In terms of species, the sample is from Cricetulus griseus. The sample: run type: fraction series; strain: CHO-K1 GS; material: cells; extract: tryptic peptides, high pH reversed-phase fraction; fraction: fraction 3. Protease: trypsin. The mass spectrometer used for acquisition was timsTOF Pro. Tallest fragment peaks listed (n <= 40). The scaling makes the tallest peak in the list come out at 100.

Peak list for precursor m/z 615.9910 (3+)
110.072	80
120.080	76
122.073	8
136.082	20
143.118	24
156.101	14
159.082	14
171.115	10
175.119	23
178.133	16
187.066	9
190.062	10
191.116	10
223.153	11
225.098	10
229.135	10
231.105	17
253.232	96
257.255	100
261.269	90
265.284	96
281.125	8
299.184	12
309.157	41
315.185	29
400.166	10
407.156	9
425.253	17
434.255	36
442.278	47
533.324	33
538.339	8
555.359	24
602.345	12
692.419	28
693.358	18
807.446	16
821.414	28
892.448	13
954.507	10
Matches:
* [TMTpro]-EVC[Carbamidomethyl]AGAFDHLPGLR (almost certain, 99%)
Elemental formula: C75[13C]7H129N21[15N]2O23S | Error: -0.9 ppm | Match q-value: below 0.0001 | Order taken from the database: A4-G5, P11-L13
Assignments: immonium H (110.07), immonium F (120.08), y4 (442.28), b1 (434.26), b2 (533.32), b5 (821.41), y6 (692.42), y5 (555.36), y1 (175.12), b3 (693.36), y4-NH3 (425.25), y7 (807.45), b6 (892.45), y8 (954.51), y5-NH3 (538.34)